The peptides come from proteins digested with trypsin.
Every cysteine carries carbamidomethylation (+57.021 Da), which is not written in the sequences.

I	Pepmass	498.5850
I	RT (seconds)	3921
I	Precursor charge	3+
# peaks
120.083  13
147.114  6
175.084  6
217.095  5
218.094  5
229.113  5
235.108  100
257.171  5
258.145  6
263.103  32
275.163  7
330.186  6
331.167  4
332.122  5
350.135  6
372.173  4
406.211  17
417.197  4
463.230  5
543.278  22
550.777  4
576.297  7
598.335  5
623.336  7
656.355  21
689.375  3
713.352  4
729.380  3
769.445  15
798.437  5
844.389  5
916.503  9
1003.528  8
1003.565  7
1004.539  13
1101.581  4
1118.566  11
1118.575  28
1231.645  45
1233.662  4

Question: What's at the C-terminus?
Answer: It is lysine (K).

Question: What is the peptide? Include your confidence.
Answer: {"DFIDSFLIHMQK": 0.99}

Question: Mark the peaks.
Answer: 120.083: immonium F | 147.114: y1 | 235.108: a2 | 258.145: y2-NH3 | 263.103: b2 | 332.122: int DSF-H2O | 350.135: int DSF | 406.211: y3 | 543.278: y4 | 550.777: y9-H2O++ | 656.355: y5 | 769.445: y6 | 916.503: y7 | 1003.528: y8 | 1118.566: y9 | 1231.645: y10

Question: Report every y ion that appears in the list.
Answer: y1, y3, y4, y5, y6, y7, y8, y9 and y10.

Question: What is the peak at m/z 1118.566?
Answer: Ion y9 is the peak at m/z 1118.566: the last 9 residues (DSFLIHMQK), charge 1+.